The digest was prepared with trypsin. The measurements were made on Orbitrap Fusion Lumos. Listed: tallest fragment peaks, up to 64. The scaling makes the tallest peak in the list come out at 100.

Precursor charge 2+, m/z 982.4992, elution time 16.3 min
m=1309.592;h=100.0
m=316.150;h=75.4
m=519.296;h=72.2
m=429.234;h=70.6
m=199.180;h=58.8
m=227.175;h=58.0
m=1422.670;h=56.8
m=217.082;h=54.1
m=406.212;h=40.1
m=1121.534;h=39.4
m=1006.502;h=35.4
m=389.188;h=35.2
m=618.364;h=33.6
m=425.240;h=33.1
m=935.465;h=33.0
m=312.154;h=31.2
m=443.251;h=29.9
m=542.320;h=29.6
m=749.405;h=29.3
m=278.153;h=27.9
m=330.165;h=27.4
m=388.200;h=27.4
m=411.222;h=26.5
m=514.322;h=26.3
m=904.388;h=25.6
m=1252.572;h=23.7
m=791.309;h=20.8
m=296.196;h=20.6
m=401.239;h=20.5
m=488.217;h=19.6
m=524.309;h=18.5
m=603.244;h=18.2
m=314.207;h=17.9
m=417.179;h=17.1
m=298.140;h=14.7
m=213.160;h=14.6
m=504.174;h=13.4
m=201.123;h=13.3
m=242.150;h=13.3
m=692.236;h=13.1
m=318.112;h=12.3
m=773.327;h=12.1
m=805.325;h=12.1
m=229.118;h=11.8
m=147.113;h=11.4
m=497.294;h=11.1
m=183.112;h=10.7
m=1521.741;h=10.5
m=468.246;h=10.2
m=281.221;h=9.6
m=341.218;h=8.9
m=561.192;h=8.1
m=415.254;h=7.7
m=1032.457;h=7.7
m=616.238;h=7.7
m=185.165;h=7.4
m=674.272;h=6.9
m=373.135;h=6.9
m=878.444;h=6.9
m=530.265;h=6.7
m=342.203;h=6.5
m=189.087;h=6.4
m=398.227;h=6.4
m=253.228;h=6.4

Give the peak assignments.
147.113 [y1 +K] | 278.153 [y2 +M] | 406.212 [y3 +Q] | 519.296 [y4 +I] | 618.364 [y5 +V] | 749.405 [y6 +M] | 878.444 [y7 +E] | 935.465 [y8 +G] | 1006.502 [y9 +A] | 1121.534 [y10 +D] | 1252.572 [y11 +M] | 1309.592 [y12 +G] | 1422.670 [y13 +L] | 1521.741 [y14 +V] | 227.175 [b2 +IL] | 314.207 [b3 +S] | 443.251 [b4 +E] | 542.320 [b5 +V] | 388.200 [y3-H2O] | 389.188 [y3-NH3] | 296.196 [b3-H2O] | 425.240 [b4-H2O] | 524.309 [b5-H2O] | 199.180 [a2] | 415.254 [a4] | 514.322 [a5] | 183.112 [internal-LS-H2O] | 185.165 [internal-VL-CO] | 189.087 [internal-SE-CO] | 201.123 [internal-LS] | 213.160 [internal-VL] | 217.082 [internal-SE] | 229.118 [internal-EV] | 242.150 [internal-IQ] | 298.140 [internal-SEV-H2O] | 312.154 [internal-LSE-H2O] | 316.150 [internal-SEV] | 318.112 [internal-MDA] | 330.165 [internal-LSE] | 341.218 [internal-VIQ] | 342.203 [internal-EVL] | 373.135 [internal-DAGE] | 417.179 [internal-LGMD] | 429.234 [internal-LSEV]

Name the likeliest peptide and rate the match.
  ILSEVLGMDAGEMVIQMK | firm

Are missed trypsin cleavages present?
None were missed.

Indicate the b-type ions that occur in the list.
b2, b3, b4 and b5.

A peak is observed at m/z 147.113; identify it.
For m/z 147.113, the assignment is y1: the last residue (K), charge 1+.